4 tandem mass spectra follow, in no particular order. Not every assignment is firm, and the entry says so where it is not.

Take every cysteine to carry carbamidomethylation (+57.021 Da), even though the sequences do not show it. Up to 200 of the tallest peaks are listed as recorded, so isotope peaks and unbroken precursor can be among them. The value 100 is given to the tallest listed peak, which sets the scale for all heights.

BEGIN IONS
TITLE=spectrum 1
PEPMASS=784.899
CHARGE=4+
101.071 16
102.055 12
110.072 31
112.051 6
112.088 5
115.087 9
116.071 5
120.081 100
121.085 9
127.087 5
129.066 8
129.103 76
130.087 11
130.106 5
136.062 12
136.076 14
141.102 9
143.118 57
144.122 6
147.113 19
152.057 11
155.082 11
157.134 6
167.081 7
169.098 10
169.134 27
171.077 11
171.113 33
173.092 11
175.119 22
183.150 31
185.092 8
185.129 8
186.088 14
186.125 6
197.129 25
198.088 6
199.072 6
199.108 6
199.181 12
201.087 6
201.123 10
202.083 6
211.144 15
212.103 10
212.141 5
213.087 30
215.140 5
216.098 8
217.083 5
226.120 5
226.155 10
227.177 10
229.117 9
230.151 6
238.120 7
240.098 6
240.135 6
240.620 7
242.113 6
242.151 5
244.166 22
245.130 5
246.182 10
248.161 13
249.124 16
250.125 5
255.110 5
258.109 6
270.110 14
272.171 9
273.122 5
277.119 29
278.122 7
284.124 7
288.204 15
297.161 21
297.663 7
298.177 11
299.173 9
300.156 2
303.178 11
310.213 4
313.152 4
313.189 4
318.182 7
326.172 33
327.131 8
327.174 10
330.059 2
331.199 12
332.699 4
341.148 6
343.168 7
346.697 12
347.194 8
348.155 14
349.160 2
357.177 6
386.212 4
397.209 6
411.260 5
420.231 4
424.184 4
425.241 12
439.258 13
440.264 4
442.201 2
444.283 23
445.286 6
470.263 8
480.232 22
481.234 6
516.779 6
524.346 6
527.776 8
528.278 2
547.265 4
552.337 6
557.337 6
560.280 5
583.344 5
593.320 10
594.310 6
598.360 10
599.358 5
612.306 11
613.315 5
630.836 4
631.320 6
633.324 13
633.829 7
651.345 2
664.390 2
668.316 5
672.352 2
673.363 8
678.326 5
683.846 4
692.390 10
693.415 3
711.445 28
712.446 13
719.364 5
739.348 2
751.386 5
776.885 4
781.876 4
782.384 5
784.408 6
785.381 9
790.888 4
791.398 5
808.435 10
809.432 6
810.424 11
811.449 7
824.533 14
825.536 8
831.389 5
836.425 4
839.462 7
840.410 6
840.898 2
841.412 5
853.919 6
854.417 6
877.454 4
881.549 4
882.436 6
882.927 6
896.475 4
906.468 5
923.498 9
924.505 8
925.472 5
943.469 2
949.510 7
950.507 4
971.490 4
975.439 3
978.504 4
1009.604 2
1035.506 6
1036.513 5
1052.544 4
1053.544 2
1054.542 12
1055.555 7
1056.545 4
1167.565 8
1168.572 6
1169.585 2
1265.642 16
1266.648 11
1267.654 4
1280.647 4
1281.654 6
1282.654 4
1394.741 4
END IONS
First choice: KTSKT(ph)PLPVIDLGPGDATPNPFHLQEQR
Assignment confidence: toss-up
Runners-up: KTS(ph)KTPLPVIDLGPGDATPNPFHLQEQR - long shot; KT(ph)SKTPLPVIDLGPGDATPNPFHLQEQR - long shot
Taxon: Neurospora crassa; Observed mass: 3135.567 Da
What each peak is (first sequence):
ion	m/z
imm Q	101.071
imm E	102.055
imm H	110.072
imm R-NH3	112.088
imm F	120.081
imm F iso1	121.085
y1	175.119
b2-H2O	212.141
b2	230.151
b3-H2O	299.173
b3-NH3	300.156
y2	303.178
b6-H3PO4^2+	313.189
b9^2+	516.779
y8^2+	527.776
y8^2+ iso1	528.278
y4	560.280
b11^2+	630.836
y10^2+	633.324
y10^2+ iso1	633.829
y5	673.363
y11^2+	683.846
y12^2+	719.364
y13^2+	776.885
a7	808.435
a7 iso1	809.432
y6	810.424
b7	836.425
y15^2+	853.919
y15^2+ iso1	854.417
y16^2+	882.436
y8	1054.542
y10	1265.642
y10 iso1	1266.648
y10 iso2	1267.654
b24-NH3^2+	1280.647

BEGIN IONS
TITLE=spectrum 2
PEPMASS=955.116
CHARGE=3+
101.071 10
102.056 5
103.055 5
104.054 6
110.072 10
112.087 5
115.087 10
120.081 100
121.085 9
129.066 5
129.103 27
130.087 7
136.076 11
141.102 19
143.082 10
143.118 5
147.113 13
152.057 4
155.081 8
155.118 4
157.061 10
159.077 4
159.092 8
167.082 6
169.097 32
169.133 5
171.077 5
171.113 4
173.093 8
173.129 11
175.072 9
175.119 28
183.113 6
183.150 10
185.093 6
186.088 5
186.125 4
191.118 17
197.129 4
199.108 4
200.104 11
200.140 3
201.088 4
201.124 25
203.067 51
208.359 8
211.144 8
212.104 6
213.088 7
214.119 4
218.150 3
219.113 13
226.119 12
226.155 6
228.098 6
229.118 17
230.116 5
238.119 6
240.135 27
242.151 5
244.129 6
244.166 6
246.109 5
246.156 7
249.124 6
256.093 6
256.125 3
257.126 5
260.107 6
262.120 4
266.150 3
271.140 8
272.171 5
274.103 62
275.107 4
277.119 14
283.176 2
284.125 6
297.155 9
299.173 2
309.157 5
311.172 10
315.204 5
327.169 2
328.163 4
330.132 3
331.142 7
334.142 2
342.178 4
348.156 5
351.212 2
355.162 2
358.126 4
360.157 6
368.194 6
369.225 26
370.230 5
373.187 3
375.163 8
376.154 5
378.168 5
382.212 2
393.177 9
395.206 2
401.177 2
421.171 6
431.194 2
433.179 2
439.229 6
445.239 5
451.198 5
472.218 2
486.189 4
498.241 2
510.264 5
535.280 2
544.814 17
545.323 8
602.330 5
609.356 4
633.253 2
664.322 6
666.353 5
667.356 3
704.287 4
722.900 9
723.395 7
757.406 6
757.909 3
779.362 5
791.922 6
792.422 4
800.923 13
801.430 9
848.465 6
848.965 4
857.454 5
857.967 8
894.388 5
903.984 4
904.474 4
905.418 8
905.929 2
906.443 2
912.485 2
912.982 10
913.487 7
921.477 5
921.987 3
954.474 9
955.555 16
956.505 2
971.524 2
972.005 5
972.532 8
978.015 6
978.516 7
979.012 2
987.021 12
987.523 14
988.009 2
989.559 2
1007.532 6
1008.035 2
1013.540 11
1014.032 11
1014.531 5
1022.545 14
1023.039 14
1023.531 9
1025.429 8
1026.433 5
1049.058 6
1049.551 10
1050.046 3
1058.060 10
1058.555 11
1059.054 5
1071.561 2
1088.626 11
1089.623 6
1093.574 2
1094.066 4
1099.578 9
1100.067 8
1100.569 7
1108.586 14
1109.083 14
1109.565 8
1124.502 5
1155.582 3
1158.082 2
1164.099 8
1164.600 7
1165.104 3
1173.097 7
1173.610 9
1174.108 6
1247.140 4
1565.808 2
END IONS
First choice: SDAFETAAMQLSS(ph)LQDVSYLTRPPR
Assignment confidence: very likely
Runners-up: SDAFETAAMQLS(ph)SLQDVSYLTRPPR - long shot
Taxon: Neurospora crassa; Observed mass: 2862.326 Da
What each peak is (first sequence):
ion	m/z
imm Q	101.071
imm E	102.056
imm M	104.054
imm R-NH3	112.087
imm F	120.081
imm F iso1	121.085
imm Y	136.076
a2	175.072
y1	175.119
b2	203.067
int. TAA-H2O	226.119
int. TAA	244.129
a3	246.109
b3-H2O	256.093
y2	272.171
b3	274.103
b3 iso1	275.107
int. AMQ	331.142
int. DAF	334.142
int. AFE	348.156
y3-H2O	351.212
int. FET-H2O	360.157
y3	369.225
y3 iso1	370.230
int. FET	378.168
a4	393.177
b4	421.171
y9^2+	544.814
y10^2+	602.330
b6-H2O	633.253
y11^2+	666.353
b7-H2O	704.287
y12^2+	722.900
y12^2+ iso1	723.395
y13-H3PO4^2+	757.406
y13-H3PO4^2+ iso1	757.909
y14-H3PO4^2+	800.923
y14-H3PO4^2+ iso1	801.430
y8-NH3	972.532
y17-H3PO4^2+	987.021
y17-H3PO4^2+ iso1	987.523
y8	989.559
y18-H3PO4^2+	1022.545
y18-H3PO4^2+ iso1	1023.039
y19-H3PO4^2+	1058.060
y19-H3PO4^2+ iso1	1058.555
y19-H3PO4^2+ iso2	1059.054
y9	1088.626
y9 iso1	1089.623
y20-H3PO4^2+	1108.586
y20-H3PO4^2+ iso1	1109.083
y21-H3PO4^2+	1173.097

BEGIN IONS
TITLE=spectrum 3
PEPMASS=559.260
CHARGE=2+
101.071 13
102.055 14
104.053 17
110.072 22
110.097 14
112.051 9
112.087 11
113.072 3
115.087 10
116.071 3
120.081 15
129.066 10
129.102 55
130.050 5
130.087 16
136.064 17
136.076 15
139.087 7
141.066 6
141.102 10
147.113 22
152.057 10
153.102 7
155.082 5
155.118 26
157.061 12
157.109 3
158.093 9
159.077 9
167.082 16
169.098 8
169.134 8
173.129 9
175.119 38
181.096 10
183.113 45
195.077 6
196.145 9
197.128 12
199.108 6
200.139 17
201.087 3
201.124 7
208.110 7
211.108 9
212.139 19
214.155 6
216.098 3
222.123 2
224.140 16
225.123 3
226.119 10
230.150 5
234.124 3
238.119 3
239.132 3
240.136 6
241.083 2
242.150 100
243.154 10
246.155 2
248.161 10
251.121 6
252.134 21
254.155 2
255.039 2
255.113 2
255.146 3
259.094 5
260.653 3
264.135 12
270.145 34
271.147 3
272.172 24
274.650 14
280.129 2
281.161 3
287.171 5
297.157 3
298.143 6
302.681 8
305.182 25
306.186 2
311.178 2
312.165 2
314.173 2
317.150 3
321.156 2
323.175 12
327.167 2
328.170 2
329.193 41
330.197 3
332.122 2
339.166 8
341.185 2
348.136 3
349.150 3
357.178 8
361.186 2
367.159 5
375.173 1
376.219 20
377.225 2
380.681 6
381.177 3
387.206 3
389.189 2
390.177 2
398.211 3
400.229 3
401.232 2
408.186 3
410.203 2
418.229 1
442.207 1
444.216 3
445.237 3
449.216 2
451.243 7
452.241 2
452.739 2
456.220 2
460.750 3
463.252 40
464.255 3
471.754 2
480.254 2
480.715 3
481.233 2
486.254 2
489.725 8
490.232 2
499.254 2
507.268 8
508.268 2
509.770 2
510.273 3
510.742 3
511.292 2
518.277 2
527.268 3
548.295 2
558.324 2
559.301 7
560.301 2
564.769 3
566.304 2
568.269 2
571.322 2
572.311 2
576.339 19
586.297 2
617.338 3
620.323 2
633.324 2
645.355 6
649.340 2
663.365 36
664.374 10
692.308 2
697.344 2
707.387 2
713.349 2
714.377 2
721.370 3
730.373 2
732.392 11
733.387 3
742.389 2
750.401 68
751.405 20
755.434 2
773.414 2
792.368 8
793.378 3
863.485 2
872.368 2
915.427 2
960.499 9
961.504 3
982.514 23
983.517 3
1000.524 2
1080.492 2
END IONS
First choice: SS(ph)LSSLSAGTK
Assignment confidence: very likely
Runners-up: S(ph)SLSSLSAGTK - long shot
Taxon: Neurospora crassa; Observed mass: 1116.505 Da
What each peak is (first sequence):
ion	m/z
y1-H2O	129.102
y1-NH3	130.087
y1	147.113
b2-H3PO4	157.061
int. SAG	216.098
y2-H2O	230.150
y2	248.161
b2	255.039
b3-H3PO4	270.145
b3-H3PO4 iso1	271.147
y3-H2O	287.171
y3	305.182
y3 iso1	306.186
b4-H3PO4	357.178
y4	376.219
y4 iso1	377.225
y5-H2O	445.237
y5	463.252
y5 iso1	464.255
p-H3PO4^2+	510.273
y6	576.339
y7-H2O	645.355
y7	663.365
y7 iso1	664.374
y8-H2O	732.392
y8	750.401
y8 iso1	751.405
y9	863.485

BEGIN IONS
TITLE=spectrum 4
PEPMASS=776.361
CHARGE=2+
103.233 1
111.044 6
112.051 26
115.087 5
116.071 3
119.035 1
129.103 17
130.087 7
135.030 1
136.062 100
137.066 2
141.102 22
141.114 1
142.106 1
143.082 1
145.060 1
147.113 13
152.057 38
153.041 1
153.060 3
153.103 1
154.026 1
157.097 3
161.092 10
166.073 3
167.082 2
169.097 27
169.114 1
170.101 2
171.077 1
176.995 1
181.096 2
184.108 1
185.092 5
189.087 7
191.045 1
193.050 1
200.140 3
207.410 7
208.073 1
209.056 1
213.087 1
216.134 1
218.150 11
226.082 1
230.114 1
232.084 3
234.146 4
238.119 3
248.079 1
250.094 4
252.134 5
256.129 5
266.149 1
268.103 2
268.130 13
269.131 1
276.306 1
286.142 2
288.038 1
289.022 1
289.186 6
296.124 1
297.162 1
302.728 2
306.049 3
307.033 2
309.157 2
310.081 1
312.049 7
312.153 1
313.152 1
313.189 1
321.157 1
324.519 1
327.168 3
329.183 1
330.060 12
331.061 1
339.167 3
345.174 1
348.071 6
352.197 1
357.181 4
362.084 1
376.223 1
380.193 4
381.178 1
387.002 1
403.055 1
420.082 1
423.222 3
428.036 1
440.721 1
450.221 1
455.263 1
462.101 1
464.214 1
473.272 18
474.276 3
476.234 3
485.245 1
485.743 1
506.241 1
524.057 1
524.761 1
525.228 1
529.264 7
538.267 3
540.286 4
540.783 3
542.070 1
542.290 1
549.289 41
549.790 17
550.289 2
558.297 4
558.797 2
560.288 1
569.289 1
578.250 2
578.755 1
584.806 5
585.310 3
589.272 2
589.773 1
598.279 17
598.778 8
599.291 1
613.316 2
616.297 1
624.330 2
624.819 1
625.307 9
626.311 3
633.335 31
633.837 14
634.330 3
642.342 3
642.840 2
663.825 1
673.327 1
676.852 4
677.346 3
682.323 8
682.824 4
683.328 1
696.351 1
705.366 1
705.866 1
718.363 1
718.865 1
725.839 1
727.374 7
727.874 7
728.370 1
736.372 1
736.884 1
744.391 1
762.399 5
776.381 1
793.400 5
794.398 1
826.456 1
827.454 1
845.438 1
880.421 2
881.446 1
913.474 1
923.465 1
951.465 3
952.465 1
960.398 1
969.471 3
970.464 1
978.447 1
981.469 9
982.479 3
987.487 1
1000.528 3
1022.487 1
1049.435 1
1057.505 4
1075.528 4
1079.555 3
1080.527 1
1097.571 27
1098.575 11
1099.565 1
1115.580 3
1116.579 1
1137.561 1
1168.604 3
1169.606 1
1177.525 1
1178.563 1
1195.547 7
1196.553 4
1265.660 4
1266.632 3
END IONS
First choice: TSPAPSSGRAS(ph)PSAAK
Assignment confidence: very likely
Runners-up: TSPAPSS(ph)GRASPSAAK - long shot; TSPAPS(ph)SGRASPSAAK - long shot
Taxon: Neurospora crassa; Observed mass: 1550.707 Da
What each peak is (first sequence):
ion	m/z
y1-H2O	129.103
y1-NH3	130.087
y1	147.113
a2	161.092
b2-H2O	171.077
b2	189.087
y2-H2O	200.140
y2	218.150
int. SAA	230.114
int. SPA-H2O	238.119
int. SPA	256.129
int. PAP	266.149
b3-H2O	268.130
b3-H2O iso1	269.131
b3	286.142
y3	289.186
int. PSAA	327.168
a4	329.183
b4-H2O	339.167
b4	357.181
y4	376.223
y5-H2O	455.263
y5	473.272
y5 iso1	474.276
int. PSSGR	485.245
y6-H3PO4	542.290
y12-H3PO4^2+	549.289
y12-H3PO4^2+ iso1	549.790
y12-H3PO4^2+ iso2	550.289
y13-H3PO4^2+	584.806
y13-H3PO4^2+ iso1	585.310
y12-H2O^2+	589.272
y12-H2O^2+ iso1	589.773
y12^2+	598.279
y12^2+ iso1	598.778
y14-H3PO4^2+	633.335
y14-H3PO4^2+ iso1	633.837
y15-H3PO4^2+	676.852
y14^2+	682.323
y14^2+ iso1	682.824
y14^2+ iso2	683.328
y15^2+	725.839
p-H3PO4^2+	727.374
p-H3PO4^2+ iso1	727.874
p-H3PO4^2+ iso2	728.370
y9-H3PO4	826.456
y9-H3PO4 iso1	827.454
b11-H3PO4	981.469
b11-H3PO4 iso1	982.479
y12-H3PO4	1097.571
y12-H3PO4 iso1	1098.575
y13-H3PO4	1168.604
y13-H3PO4 iso1	1169.606
y12	1195.547
y12 iso1	1196.553
y14-H3PO4	1265.660

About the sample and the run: Organism: Neurospora crassa. Sample conditions: strain: FGSC 2489; genotype: wild type; medium: Vogel's salts, pre-grown on 2% sucrose; treatment: D-glucose; dose: 2 mM; time: 2 minute; extract: IMAC phosphopeptide enrichment. Proteins were proteolysed with trypsin. Acquisition instrument: Q Exactive.